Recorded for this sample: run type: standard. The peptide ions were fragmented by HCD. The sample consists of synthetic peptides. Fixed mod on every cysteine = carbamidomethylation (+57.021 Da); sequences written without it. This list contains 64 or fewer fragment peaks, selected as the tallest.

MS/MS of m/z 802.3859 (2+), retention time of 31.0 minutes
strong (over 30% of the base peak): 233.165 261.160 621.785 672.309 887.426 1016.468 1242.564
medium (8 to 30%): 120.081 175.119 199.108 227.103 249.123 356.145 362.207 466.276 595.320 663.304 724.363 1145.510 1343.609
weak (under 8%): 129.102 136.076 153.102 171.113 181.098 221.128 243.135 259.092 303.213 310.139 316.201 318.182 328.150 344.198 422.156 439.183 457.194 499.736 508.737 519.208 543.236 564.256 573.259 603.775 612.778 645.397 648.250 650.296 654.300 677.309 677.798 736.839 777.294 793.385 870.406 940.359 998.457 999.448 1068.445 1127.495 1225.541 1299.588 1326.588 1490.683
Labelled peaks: 1242.564 y9+ | 621.785 y9++ | 233.165 a2+ | 261.160 b2+ | 1016.468 y7+ | 672.309 y10++ | 887.426 y6+ | 1145.510 y8+ | 1343.609 y10+ | 663.304 y10-H2O++ | 120.081 imm(F) | 175.119 y1+ | 724.363 y5+ | 199.108 int. TP | 362.207 b3+ | 227.103 int. PE | 356.145 int. PEE | 595.320 y4+ | 466.276 y3+ | 249.123 int. FT | 573.259 y8++ | 310.139 int. TPE-H2O | 612.778 y9-H2O++ | 564.256 y8-H2O++ | 736.839 y11-H2O++ | 303.213 y2+ | 998.457 y7-H2O+ | 1127.495 y8-H2O+ | 457.194 int. TPEE | 171.113 int. TP-CO | 793.385 prec-H2O++ | 1225.541 y9-NH3+ | 328.150 int. TPE | 508.737 y7++ | 519.208 int. PEEY | 181.098 int. TP-H2O | 221.128 int. FT-CO | 777.294 int. PEEYEE | 344.198 b3-H2O+ | 999.448 y7-NH3+ | 1490.683 y11+ | 422.156 int. EEY | 648.250 int. PEEYE | 499.736 y7-H2O++ | 259.092 int. EE | 870.406 y6-NH3+ | 1326.588 y10-NH3+ | 136.076 imm(Y)
Hits:
- LFTPEEYEEYKR - 99%
Intensity explained: 94% | Bonds covered: 11 of 11 | Precursor neutral mass: 1602.757 Da | Order taken from the database: none